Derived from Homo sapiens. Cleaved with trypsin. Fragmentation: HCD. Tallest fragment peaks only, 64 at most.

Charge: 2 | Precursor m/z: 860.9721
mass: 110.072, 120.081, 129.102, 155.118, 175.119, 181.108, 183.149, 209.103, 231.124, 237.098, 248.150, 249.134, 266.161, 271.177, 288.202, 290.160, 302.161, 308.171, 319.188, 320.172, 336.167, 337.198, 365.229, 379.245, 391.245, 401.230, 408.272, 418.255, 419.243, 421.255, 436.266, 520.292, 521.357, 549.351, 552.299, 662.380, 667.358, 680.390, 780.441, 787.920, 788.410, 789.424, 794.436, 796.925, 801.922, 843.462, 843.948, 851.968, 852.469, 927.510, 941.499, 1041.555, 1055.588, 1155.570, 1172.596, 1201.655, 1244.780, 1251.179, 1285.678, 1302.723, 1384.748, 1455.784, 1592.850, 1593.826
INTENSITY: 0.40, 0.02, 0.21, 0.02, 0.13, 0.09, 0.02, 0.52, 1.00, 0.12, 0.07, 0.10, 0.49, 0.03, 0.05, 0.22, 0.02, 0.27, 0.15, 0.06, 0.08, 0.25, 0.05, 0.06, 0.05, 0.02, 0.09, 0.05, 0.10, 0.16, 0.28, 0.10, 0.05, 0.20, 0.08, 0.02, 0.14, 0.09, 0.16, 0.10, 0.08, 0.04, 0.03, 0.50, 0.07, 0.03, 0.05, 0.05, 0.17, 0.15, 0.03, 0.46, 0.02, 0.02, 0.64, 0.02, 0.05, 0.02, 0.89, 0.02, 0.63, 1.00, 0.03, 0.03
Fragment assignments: 175.119 -> y1 +R, 288.202 -> y2 +L, 419.243 -> y3 +M, 520.292 -> y4 +T, 667.358 -> y5 +F, 780.441 -> y6 +L, 927.510 -> y7 +F, 1041.555 -> y8 +N, 1172.596 -> y9 +M, 1285.678 -> y10 +L, 1384.748 -> y11 +V, 1455.784 -> y12 +A, 1592.850 -> y13 +H, 796.925 -> y13(2+), 266.161 -> b2 +KH, 337.198 -> b3 +A, 436.266 -> b4 +V, 549.351 -> b5 +L, 680.390 -> b6 +M, 794.436 -> b7 +N, 941.499 -> b8 +F, 1201.655 -> b10 +LF, 271.177 -> y2-NH3, 401.230 -> y3-H2O, 1155.570 -> y9-NH3, 787.920 -> y13-H2O(2+), 788.410 -> y13-NH3(2+), 248.150 -> b2-H2O, 249.134 -> b2-NH3, 319.188 -> b3-H2O, 320.172 -> b3-NH3, 418.255 -> b4-H2O, 662.380 -> b6-H2O, 408.272 -> a4, 521.357 -> a5, 851.968 -> p-H2O(2+), 181.108 -> HA-CO internal, 209.103 -> HA internal, 308.171 -> HAV internal, 421.255 -> HAVL internal, 110.072 -> imm H, 120.081 -> imm F
Call: KHAVLMNFLFTMLR (0.99)
Molecular formula: C80H129N21O17S2
Precursor error: -1.2 ppm
Matched intensity: 78%
Backbone bonds with an ion: 13 of 13
Protein: Coatomer subunit gamma-1 (COPG1, Q9Y678)
Stretches of unproven order: none